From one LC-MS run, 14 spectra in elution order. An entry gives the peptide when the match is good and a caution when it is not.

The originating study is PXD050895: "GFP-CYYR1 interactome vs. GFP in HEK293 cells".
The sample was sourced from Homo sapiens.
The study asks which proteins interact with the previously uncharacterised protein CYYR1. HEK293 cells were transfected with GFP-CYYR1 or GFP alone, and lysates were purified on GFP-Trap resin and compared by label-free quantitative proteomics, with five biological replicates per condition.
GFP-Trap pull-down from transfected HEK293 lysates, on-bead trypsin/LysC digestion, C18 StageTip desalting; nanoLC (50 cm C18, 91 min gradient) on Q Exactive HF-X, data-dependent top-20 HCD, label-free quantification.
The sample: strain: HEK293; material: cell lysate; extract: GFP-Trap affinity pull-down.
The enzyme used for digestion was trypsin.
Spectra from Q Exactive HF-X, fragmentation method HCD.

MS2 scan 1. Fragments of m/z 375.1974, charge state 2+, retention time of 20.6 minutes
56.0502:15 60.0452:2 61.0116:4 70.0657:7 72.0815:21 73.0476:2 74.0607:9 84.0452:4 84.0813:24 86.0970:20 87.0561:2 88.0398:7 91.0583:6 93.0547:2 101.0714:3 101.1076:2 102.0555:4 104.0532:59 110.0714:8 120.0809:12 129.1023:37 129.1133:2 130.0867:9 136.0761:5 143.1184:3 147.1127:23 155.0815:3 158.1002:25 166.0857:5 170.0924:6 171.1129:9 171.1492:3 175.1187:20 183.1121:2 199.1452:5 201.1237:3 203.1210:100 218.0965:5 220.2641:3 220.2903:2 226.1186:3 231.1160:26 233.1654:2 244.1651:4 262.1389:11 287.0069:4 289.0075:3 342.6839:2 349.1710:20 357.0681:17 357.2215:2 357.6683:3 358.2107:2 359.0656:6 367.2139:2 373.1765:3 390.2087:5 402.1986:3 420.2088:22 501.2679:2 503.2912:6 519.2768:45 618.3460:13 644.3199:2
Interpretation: MVVASDK (99%)
Backbone bonds with an ion: 6 of 6 | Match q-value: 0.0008 | Measured neutral mass: 748.380 Da | Order taken from the database: none
What each peak is:
imm. S	60.05
imm. V	72.08
imm. K-NH3	84.08
imm. D	88.04
imm. K	101.11
imm. M	104.05
y1-H2O	129.10
y1-NH3	130.09
internal-VA-CO	143.12
y1	147.11
internal-VA	171.11
internal-VV-CO	171.15
internal-VV	199.15
a2	203.12
b2	231.12
y2	262.14
y3	349.17
y4-H2O	402.20
y4	420.21
y5-H2O	501.27
y5	519.28
y6	618.35

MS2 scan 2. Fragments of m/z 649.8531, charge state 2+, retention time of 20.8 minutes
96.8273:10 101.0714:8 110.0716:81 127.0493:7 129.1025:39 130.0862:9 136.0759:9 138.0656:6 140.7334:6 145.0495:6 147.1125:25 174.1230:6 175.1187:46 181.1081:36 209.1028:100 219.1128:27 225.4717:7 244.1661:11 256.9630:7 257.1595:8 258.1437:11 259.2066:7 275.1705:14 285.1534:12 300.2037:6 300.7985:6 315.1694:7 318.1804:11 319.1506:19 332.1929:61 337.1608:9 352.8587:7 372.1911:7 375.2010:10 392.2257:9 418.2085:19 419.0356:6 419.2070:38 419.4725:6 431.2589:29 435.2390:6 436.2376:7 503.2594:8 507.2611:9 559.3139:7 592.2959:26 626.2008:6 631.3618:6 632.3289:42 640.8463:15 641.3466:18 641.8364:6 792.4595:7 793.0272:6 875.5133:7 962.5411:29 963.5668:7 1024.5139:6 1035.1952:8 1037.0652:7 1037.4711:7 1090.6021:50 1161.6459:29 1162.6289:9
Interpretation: HAQSGTIMAVKR (90%)
Backbone bonds with an ion: 5 of 11 | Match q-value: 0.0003 | Measured neutral mass: 1297.692 Da | Order taken from the database: G5-K11
What each peak is:
imm. Q	101.07
imm. H	110.07
y1	175.12
a2	181.11
b2	209.10
b3-H2O	319.15
b3	337.16
p-H2O++	640.85
p-NH3++	641.35
y8	875.51
y9	962.54
y10	1090.60
y11	1161.65

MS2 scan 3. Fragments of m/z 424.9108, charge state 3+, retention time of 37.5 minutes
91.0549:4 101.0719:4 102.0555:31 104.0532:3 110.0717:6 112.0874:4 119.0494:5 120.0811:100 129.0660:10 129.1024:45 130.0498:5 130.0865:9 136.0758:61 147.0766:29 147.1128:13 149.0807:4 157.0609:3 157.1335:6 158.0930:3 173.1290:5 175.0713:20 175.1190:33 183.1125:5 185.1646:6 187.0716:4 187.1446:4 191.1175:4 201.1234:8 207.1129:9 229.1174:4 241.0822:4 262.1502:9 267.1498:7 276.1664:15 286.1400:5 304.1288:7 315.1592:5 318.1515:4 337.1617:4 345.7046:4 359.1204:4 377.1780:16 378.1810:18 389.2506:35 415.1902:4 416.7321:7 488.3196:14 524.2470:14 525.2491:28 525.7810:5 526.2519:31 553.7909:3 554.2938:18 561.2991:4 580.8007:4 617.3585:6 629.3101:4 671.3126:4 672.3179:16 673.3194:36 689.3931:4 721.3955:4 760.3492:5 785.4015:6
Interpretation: IKGVEEEVLTR (90%)
Backbone bonds with an ion: 5 of 10 | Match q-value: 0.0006 | Measured neutral mass: 1271.711 Da | Order taken from the database: I1-E6
What each peak is:
imm. E	102.06
imm. R-NH3	112.09
y1-NH3	158.09
y1	175.12
y2	276.17
y3	389.25
y4	488.32
y5	617.36
b7	785.40

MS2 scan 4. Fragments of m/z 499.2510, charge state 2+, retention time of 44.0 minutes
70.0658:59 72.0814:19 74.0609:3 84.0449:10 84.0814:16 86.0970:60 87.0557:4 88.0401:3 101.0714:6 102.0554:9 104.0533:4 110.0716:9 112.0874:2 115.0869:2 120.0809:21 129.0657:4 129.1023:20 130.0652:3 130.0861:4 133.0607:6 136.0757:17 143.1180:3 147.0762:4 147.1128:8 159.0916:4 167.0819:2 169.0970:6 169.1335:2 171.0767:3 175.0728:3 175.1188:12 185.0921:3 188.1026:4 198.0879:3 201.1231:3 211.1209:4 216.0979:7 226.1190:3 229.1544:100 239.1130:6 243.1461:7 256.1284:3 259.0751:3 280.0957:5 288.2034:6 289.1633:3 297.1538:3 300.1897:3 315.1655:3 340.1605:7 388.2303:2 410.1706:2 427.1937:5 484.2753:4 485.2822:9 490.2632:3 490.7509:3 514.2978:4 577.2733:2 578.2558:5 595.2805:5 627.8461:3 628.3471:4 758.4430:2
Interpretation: SSPAGNSPAPL (90%)
Backbone bonds with an ion: 4 of 10 | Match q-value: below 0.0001 | Measured neutral mass: 996.487 Da | Order taken from the database: P3-N6, S7-P8, P10-L11
What each peak is:
imm. P	70.07
imm. L/I	86.10
imm. N	87.06
internal-AG-CO	101.07
internal-AG	129.07
a2	147.08
internal-SP-H2O	167.08
internal-PA	169.10
b2	175.07
internal-SP	185.09
internal-PAG	226.12
y2	229.15
internal-SPA	256.13
y3	300.19
internal-PAGN	340.16
internal-PAGNS	427.19
y5	484.28

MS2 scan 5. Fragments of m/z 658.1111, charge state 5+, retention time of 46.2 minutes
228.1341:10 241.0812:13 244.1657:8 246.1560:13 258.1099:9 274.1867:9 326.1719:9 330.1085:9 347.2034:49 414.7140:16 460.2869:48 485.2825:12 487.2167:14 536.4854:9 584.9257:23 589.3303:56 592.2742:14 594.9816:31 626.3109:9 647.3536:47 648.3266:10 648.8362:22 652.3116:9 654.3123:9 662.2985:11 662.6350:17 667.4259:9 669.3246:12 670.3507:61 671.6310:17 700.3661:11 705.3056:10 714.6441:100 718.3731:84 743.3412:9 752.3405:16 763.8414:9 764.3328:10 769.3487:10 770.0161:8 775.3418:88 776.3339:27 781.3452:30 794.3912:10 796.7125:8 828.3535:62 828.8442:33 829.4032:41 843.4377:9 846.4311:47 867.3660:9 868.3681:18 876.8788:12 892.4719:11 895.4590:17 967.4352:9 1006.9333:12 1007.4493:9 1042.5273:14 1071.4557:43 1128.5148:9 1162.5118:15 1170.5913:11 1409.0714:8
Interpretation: SFDHSGKDTEREHEPPYEISVQEEITAR (90%)
Backbone bonds with an ion: 13 of 27 | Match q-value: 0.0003 | Measured neutral mass: 3285.519 Da | Order taken from the database: S1-H13, P16-Y17, A27-R28
What each peak is:
internal-VQ	228.13
y2	246.16
internal-QE	258.11
y3	347.20
y7-H2O++	414.71
y4	460.29
internal-EPPY	487.22
b15+++	584.93
y5	589.33
b17+++	671.63
y6-H2O	700.37
b18+++	714.64
y6	718.37
b19+++	752.34
b13++	763.84
b20+++	781.35
b14++	828.35
y7-NH3	829.40
y7	846.43
b15-NH3++	868.37
b15++	876.88
b17++	1006.93
b18++	1071.46
b20-H2O++	1162.51

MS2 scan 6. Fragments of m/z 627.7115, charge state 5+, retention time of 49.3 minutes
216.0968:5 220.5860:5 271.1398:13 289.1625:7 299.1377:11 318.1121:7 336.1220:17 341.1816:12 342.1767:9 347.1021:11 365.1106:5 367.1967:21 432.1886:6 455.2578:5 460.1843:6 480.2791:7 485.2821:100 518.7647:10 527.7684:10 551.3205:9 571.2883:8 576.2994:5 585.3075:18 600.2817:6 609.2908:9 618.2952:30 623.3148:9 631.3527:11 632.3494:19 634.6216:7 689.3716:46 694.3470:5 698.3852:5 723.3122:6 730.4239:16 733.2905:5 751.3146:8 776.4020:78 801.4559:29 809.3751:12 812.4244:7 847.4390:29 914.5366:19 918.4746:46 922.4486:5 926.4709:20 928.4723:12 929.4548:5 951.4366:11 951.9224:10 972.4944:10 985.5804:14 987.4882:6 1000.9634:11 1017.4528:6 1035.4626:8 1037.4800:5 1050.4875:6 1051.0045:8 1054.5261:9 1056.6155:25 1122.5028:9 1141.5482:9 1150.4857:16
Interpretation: LENAGGDLKDGHHHYEGAVVILDAGAQYGK (90%)
Backbone bonds with an ion: 8 of 29 | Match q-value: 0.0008 | Measured neutral mass: 3133.521 Da | Order taken from the database: L1-A18, G25-Q27, Y28-K30
What each peak is:
y3	367.20
y6	623.31
b18+++	634.62
y7	694.35
y8	809.38
y9	922.45
b18++	951.44
b19++	1000.96
b20++	1050.49
Likely also present: AQAALAVNISAAR, 2+, precursor 628.36. Ions: b3 271.14, b4 342.18, b5 455.26, y6 631.35, y7 730.42, y8 801.46, y9 914.54, y10 985.58, y11 1056.62

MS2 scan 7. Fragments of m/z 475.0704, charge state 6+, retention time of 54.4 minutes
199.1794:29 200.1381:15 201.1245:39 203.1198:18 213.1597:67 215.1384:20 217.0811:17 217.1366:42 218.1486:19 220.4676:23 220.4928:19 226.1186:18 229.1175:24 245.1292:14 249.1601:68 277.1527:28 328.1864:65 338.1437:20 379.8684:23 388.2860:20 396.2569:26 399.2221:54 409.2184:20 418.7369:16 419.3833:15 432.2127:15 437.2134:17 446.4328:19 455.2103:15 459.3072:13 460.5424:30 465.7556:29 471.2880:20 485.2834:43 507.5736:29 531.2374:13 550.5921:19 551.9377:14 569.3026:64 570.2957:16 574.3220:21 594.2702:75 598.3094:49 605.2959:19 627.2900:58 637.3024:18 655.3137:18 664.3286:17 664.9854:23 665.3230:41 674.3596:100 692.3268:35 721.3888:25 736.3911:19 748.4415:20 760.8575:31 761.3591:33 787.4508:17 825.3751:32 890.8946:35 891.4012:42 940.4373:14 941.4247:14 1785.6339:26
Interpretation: VLDAPGGGSVLVMEHMDMRHLSSHAAK (90%)
Backbone bonds with an ion: 11 of 26 | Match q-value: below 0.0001 | Measured neutral mass: 2844.379 Da | Order taken from the database: V1-L2, P5-V10, M16-D17, M18-A25, A26-K27
What each peak is:
y2-H2O	200.14
y2-NH3	201.12
b2	213.16
y2	218.15
internal-APG	226.12
b3	328.19
y10+++	379.87
b4	399.22
y4-NH3	409.22
y13+++	507.57
y14+++	550.59
y10++	569.30
y15+++	594.27
y16+++	627.29
y17+++	664.99
y17+++ isotope	665.32
y12++	692.33
y13++	760.86
y13++ isotope	761.36
y14++	825.38
y15++	890.89
y15++ isotope	891.40
y16++	940.44

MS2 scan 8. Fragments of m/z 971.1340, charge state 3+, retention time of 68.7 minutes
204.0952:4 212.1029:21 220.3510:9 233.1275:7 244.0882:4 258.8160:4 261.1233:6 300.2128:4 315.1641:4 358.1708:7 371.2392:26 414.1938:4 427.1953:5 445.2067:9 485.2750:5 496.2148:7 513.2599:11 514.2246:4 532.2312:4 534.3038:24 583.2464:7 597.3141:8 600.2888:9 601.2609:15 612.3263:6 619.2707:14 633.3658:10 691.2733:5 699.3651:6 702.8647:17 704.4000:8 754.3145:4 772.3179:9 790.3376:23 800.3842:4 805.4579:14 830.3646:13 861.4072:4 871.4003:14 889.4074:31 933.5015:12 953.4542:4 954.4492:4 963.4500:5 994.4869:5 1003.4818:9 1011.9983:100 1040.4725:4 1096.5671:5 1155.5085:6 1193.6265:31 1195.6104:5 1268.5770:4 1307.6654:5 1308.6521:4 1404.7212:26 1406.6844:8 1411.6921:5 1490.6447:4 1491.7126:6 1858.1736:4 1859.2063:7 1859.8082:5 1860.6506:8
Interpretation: VSCSPTSGAVPPYSSSPNPYQTAVYPVR (90%)
Backbone bonds with an ion: 13 of 27 | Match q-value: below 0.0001 | Measured neutral mass: 2910.380 Da | Order taken from the database: S2-A9, P11-S16, P26-R28
What each peak is:
internal-PN	212.10
internal-PY-CO	233.13
internal-PY	261.12
internal-SGAV	315.16
y3	371.24
internal-PTSGA	414.19
internal-PPYS	445.21
y4	534.30
y10++	597.31
internal-PPYSSS	619.27
y5	633.37
y12++	702.86
y6	704.40
b9-H2O	772.32
b9	790.34
y7	805.46
a10	861.41
b10-H2O	871.40
b10	889.41
y8	933.50
y17-H2O++	954.45
y18-NH3++	1003.48
y18++	1012.00
y9	1096.57
y10	1193.63
y11	1307.67
y12	1404.72
y27++	1406.68

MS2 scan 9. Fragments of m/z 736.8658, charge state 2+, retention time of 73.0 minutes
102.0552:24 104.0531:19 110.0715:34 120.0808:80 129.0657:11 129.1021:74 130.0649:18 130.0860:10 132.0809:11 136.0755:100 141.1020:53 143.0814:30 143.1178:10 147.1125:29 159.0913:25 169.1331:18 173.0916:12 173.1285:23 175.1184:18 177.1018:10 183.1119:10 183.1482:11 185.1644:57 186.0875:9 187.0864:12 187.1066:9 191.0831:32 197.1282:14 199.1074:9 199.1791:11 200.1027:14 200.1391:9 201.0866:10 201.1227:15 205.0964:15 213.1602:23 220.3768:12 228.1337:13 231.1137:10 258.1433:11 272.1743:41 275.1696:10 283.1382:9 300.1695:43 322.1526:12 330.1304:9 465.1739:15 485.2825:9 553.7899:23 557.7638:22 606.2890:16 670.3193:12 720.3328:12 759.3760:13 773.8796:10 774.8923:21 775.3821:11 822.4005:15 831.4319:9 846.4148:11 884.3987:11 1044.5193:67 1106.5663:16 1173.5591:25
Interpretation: IWEPTYTIMYR (90%)
Backbone bonds with an ion: 4 of 10 | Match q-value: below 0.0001 | Measured neutral mass: 1471.717 Da | Order taken from the database: I1-W2, P4-T5, Y6-Y10
What each peak is:
imm. E	102.06
imm. M	104.05
imm. Y	136.08
imm. W	159.09
y1	175.12
a2	272.17
b2	300.17
y6	846.41
y8	1044.52
y9	1173.56

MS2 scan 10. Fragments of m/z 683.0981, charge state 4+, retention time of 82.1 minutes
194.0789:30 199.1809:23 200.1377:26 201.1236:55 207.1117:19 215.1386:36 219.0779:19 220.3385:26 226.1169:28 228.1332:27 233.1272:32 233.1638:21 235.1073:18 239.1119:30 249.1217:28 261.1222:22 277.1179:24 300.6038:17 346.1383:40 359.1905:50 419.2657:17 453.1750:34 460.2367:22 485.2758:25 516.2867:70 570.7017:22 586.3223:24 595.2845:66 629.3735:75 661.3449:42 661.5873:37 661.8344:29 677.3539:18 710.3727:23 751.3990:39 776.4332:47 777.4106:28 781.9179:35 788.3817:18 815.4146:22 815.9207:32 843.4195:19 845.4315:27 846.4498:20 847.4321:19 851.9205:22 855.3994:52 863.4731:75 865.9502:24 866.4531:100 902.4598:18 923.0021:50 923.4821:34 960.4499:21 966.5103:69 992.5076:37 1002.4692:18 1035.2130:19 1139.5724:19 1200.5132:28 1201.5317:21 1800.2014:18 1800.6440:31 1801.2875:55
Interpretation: SPQQVMGSLVKDFFAQQQHLTPDK (60%) / other (40%)
Measured neutral mass: 2728.363 Da
What each peak is:
y3	359.19
y4	460.24
y6	710.37
y14-NH3++	843.42
y14++	851.92
y8	966.51
y17-H2O++	992.51

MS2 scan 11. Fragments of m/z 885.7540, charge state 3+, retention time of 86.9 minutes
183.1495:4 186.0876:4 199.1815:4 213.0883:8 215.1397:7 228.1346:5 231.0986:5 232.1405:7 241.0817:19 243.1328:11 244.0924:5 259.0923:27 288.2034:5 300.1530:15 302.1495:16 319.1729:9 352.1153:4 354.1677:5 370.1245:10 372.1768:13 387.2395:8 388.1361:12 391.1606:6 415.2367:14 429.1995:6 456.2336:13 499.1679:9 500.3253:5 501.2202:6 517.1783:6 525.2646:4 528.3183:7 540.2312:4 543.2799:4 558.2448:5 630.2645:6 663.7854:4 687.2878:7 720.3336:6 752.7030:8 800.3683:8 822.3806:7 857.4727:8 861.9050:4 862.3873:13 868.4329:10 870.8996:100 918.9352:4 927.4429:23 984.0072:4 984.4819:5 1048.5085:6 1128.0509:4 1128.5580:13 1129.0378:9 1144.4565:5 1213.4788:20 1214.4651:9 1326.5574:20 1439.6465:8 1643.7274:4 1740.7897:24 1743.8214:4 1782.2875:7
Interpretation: GIEEEEILPGFILCDPNNLCHSGR (90%)
Backbone bonds with an ion: 8 of 23 | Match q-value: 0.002 | Measured neutral mass: 2654.240 Da | Order taken from the database: G1-E3, L8-C20, G23-R24
What each peak is:
y2	232.14
b3	300.15
y3-NH3	302.15
y3	319.17
b4	429.20
y4	456.23
b5-H2O	540.23
b5	558.24
b6	687.29
b7	800.37

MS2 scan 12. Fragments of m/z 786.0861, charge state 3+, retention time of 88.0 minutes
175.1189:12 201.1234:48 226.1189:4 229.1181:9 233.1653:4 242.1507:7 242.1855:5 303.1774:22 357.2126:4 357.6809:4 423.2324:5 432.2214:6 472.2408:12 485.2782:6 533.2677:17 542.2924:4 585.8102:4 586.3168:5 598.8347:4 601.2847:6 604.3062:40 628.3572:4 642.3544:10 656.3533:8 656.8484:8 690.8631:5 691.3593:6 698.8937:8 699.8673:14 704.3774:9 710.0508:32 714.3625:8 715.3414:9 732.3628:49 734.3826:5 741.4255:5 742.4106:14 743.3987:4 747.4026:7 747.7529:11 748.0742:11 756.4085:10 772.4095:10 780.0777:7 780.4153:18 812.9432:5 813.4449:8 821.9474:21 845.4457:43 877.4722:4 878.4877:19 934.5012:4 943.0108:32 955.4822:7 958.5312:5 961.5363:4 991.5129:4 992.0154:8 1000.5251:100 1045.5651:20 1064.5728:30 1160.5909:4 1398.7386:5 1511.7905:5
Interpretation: DLKDEIVRLNDSILQATEQR (99%)
Backbone bonds with an ion: 17 of 19 | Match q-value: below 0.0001 | Measured neutral mass: 2355.236 Da | Order taken from the database: D1-L2, L9-N10
What each peak is:
y1	175.12
a2	201.12
b2	229.12
internal-LQ	242.15
internal-LK	242.19
y2	303.18
b3	357.21
y7++	423.23
y3	432.22
b4	472.24
b8++	485.28
y4	533.27
b10++	598.83
b5	601.28
y5	604.31
b11++	656.35
b12-H2O++	690.86
b12-NH3++	691.36
b12++	699.87
y18+++	710.05
b6	714.36
y6-NH3	715.34
y6	732.36
b13-H2O++	747.40
b13++	756.41
y13++	772.41
p-H2O+++	780.08
p-NH3+++	780.42
b14++	812.94
b7	813.44
y14++	821.95
y7	845.45
y15++	878.49
y16-NH3++	934.50
y16++	943.01
y8	958.53
y17-H2O++	991.51
y17-NH3++	992.02
y17++	1000.53
y9	1045.57
y18++	1064.57
y10	1160.59
b12	1398.74
b13	1511.79

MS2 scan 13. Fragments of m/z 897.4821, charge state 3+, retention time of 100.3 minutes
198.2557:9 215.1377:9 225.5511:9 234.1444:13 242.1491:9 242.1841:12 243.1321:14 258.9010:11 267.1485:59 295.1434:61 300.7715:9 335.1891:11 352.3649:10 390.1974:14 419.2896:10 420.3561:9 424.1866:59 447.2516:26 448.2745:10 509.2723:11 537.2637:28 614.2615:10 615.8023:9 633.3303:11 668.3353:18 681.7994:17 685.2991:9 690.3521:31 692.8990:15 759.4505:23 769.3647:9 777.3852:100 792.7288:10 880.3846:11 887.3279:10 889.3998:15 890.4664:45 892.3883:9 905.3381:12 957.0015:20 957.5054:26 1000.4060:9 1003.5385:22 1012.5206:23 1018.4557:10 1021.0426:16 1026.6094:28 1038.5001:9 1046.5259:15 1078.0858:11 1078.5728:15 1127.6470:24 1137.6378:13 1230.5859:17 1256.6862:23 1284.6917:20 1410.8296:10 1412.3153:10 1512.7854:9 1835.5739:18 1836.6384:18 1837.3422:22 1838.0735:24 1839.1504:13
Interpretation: FFELIQGTEIDIFSYKPTLLTSK (90%)
Backbone bonds with an ion: 11 of 22 | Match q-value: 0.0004 | Measured neutral mass: 2689.424 Da | Order taken from the database: G7-I12, S14-K16, P17-L19, S22-K23
What each peak is:
y2	234.14
a2	267.15
b2	295.14
y3	335.19
internal-FEL	390.20
b3	424.19
y4	448.27
a4	509.27
b4	537.26
y7	759.45
y17++	957.00
b16-H2O++	957.51
y18-NH3++	1012.52
y18++	1021.04
y10	1137.64
y11	1284.69

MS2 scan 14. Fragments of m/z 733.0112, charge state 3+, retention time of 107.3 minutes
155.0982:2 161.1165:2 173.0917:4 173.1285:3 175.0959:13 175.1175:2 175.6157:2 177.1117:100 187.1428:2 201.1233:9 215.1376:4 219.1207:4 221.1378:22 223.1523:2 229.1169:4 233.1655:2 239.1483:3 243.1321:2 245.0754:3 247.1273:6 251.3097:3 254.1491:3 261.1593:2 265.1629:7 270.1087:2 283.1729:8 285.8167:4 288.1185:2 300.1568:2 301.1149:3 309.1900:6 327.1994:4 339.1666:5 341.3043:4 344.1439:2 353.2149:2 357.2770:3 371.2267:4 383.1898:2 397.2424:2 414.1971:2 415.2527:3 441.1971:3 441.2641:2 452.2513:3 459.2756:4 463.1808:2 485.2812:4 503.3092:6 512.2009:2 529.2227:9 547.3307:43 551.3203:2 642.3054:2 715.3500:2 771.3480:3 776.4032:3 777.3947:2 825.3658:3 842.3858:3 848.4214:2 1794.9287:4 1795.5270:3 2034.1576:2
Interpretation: DLDNAIEAVDEFAFLEGTLD (90%)
Backbone bonds with an ion: 7 of 19 | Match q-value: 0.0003 | Measured neutral mass: 2196.012 Da | Order taken from the database: D1-L2, N4-A5, V9-T18, L19-D20
What each peak is:
a2	201.12
b2	229.12
y2	247.13
b3	344.14
b5-NH3	512.20
b5	529.22
b6	642.31
b7	771.35
b8-NH3	825.37
b8	842.39